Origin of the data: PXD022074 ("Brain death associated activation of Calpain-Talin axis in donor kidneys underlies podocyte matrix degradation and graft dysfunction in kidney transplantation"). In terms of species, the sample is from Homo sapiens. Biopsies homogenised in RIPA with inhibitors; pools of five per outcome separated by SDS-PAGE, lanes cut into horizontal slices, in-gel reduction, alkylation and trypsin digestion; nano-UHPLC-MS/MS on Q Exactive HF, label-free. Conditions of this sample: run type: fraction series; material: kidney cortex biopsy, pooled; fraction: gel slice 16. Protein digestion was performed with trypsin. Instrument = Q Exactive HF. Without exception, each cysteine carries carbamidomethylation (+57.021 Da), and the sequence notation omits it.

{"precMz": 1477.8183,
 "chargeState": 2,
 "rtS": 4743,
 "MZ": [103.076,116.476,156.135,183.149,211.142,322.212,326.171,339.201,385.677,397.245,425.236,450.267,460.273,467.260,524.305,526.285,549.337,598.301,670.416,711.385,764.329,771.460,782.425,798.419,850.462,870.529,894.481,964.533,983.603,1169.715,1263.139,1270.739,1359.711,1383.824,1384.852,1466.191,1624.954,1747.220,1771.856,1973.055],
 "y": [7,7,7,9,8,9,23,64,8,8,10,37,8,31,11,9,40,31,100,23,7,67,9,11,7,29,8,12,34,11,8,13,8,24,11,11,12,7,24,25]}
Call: VTPLQQMLASCTGAILTSVIVTPLDVVK
Estimated confidence: 90%
Modifications: only the fixed ones
Molecular formula: C131H228N32O40S2
Matched intensity: 67%
Cleavages seen: 9 of 27
Protein: Mitochondrial glutathione transporter SLC25A40 (SLC25A40, Q8TBP6)
Location: 13-40
Organism: Homo sapiens
Precursor neutral mass: 2953.622 Da
Peaks accounted for: [(460.273, "y4"), (670.416, "y6"), (771.460, "y7"), (870.529, "y8"), (983.603, "y9"), (1169.715, "y11"), (1270.739, "y12"), (1383.824, "y13"), (798.419, "b7"), (894.481, "b8-17"), (964.533, "b9-18"), (183.149, "int. PL-28"), (211.142, "int. PL"), (326.171, "int. PLD"), (339.201, "int. PLQ"), (425.236, "int. PLDV"), (467.260, "int. PLQQ"), (524.305, "int. PLDVV"), (598.301, "int. PLQQM"), (711.385, "int. PLQQML")]